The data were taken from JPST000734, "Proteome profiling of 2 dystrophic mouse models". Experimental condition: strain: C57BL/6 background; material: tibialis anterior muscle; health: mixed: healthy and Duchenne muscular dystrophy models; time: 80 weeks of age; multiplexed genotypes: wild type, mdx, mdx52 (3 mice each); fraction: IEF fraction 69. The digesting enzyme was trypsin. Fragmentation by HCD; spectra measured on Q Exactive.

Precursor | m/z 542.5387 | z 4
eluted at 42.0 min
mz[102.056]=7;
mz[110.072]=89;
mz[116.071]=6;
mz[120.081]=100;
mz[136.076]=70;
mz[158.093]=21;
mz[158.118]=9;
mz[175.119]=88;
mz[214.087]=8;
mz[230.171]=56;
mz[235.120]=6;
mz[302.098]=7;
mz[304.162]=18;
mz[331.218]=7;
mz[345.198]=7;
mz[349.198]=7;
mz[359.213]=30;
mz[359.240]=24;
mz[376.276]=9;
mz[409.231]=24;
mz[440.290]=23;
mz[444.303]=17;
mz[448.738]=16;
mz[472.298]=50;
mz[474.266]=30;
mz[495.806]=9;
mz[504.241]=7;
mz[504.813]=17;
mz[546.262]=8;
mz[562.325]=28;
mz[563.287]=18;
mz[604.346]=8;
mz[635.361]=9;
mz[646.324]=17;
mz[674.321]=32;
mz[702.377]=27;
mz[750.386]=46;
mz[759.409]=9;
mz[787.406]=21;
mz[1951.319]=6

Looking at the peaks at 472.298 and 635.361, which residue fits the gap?
It works out to 163.063, which fits tyrosine (Y) (residue mass 163.063).

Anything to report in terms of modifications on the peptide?
Yes: a TMT 6/10/11-plex tag on the N-terminus, oxidation on M6 and a TMT 6/10/11-plex tag on K10.

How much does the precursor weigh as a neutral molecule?
From (m/z − 1.00728) × 4 we get 2166.126 Da.

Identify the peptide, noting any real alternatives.
[+229.1629]-EIYDFM[+15.9949]DELK[+229.1629]PHR
Posterior probability: 0.99
Other possibilities: n/a

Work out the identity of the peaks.
102.056: imm E, 110.072: imm H, 120.081: imm F, 136.076: imm Y, 158.093: y1-NH3, 175.119: y1, 230.171: whole tag, 235.120: internal PH, 331.218: a1, 359.213: b1, 409.231: y3, 440.290: y5²⁺, 444.303: a2, 472.298: b2, 495.806: y6-H2O²⁺, 504.813: y6²⁺, 562.325: y7²⁺, 635.361: b3, 750.386: b4